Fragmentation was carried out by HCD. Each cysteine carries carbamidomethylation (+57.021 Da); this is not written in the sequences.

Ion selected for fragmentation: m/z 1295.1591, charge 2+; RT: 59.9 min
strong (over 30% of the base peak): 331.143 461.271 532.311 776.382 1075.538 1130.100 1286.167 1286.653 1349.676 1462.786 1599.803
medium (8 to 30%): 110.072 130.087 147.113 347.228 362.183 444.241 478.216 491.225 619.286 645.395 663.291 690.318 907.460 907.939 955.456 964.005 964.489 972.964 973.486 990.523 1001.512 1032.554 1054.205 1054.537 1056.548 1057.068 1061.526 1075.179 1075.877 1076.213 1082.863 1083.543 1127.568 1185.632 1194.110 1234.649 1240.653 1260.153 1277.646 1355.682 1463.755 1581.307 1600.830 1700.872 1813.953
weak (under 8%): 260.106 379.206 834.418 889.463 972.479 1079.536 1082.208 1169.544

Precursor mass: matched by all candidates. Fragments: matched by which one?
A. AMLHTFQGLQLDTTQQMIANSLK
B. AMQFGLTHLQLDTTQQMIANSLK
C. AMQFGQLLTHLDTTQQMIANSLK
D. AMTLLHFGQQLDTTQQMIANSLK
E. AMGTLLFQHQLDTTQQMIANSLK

Choose C, AMQFGQLLTHLDTTQQMIANSLK.

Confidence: 99%
Peak labels:
- H immonium, 110.072
- y1-NH3+, 130.087
- y1+, 147.113
- internal MQ, 260.106
- b3+, 331.143
- y3+, 347.228
- y4-NH3+, 444.241
- y4+, 461.271
- b4+, 478.216
- y5+, 532.311
- y6+, 645.395
- b6+, 663.291
- b7+, 776.382
- b15-H2O++, 834.418
- b8+, 889.463
- b16++, 907.460
- y17++, 964.005
- b9-H2O+, 972.479
- b17++, 972.964
- b9-NH3+, 973.486
- b9+, 990.523
- y9+, 1032.554
- y19++, 1056.548
- b10+, 1127.568
- y20++, 1130.100
- y21-NH3++, 1185.632
- y21++, 1194.110
- y11+, 1234.649
- b11+, 1240.653
- precursor-H2O++, 1286.167
- precursor-NH3++, 1286.653
- y12+, 1349.676
- b12+, 1355.682
- y13+, 1462.786
- y14+, 1599.803
- y15+, 1700.872
- y16+, 1813.953